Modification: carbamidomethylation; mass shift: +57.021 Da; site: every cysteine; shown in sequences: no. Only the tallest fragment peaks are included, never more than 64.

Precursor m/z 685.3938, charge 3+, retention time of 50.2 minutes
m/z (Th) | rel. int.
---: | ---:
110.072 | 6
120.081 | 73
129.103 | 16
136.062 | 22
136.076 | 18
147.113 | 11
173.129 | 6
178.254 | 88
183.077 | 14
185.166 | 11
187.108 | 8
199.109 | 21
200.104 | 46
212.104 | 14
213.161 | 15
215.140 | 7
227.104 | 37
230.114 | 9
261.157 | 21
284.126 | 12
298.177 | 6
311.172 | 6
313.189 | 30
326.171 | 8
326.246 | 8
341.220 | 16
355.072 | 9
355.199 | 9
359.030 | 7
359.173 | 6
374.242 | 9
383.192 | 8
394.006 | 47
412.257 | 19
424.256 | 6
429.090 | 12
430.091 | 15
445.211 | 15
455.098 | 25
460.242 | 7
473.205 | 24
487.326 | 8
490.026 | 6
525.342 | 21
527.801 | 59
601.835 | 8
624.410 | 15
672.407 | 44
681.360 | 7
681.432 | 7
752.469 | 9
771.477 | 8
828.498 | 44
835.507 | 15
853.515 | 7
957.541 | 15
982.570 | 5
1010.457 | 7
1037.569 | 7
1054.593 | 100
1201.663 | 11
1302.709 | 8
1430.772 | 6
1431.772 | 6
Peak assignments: 120.081: imm. F, 129.103: y(1)-18, 147.113: y(1), 183.077: b(2)-17, 185.166: int(LV-28), 199.109: int(PE-28), 200.104: b(2), 212.104: int(GAT-18), 213.161: int(LV), 227.104: int(PE), 230.114: int(GAT), 261.157: y(2), 284.126: int(PEG), 313.189: b(3), 326.246: int(LVL), 341.220: int(QLV), 374.242: y(3), 383.192: int(PEGV), 412.257: b(4), 487.326: y(4), 525.342: b(5), 527.801: y(10)(2+), 624.410: b(6), 672.407: y(6), 681.432: b(7), 752.469: b(8), 771.477: y(7), 828.498: y(8), 835.507: b(9)-18, 853.515: b(9), 957.541: y(9), 982.570: b(10)-18, 1037.569: y(10)-17, 1054.593: y(10), 1201.663: y(11), 1302.709: y(12), 1430.772: y(14), 1431.772: y(14) iso1
Possible identities:
1. AQLVLVGATFPEGVGQLLNK	high
PTMs: none; Chemical formula: C94H156N24O27; Error: +1.2 ppm; Share of listed intensity explained: 67%; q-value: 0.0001; Measured neutral mass: 2053.160 Da

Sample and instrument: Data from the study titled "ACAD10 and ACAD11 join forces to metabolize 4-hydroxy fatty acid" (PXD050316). Taxon: Homo sapiens. The sample: material: cell lysate affinity pull-down; extract: anti-HA pull-down. Proteolysis: trypsin. Spectra from Orbitrap Fusion Lumos, fragmentation method HCD.